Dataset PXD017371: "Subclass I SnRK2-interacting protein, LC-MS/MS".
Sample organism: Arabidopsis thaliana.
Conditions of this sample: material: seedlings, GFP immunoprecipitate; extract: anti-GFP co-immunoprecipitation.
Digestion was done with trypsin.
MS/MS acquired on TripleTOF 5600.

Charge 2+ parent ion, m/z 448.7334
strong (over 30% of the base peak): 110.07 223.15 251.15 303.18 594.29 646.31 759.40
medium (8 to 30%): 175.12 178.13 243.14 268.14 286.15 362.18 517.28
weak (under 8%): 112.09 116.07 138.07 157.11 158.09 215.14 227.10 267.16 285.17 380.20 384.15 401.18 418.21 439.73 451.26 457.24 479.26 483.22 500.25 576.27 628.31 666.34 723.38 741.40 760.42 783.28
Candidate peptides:
  HLEVDQR - 0.99
Molecular formula: C37H61N13O13
Calculated monoisotopic mass: 895.4512 Da
Intensity explained: 84%
Backbone bonds with an ion: 6 of 6
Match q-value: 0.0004
Residues whose order the peaks leave open: none
Explained peaks:
ion	m/z
imm H	110.07
imm R-NH3	112.09
y1-NH3	158.09
y1	175.12
a2	223.15
b2	251.15
y2-H2O	285.17
y2-NH3	286.15
y2	303.18
b3-H2O	362.18
b3	380.20
y3-NH3	401.18
y3	418.21
prec-H2O^2+	439.73
b4	479.26
y4-NH3	500.25
y4	517.28
b5-H2O	576.27
b5	594.29
y5-H2O	628.31
y5	646.31
y6-H2O	741.40
y6	759.40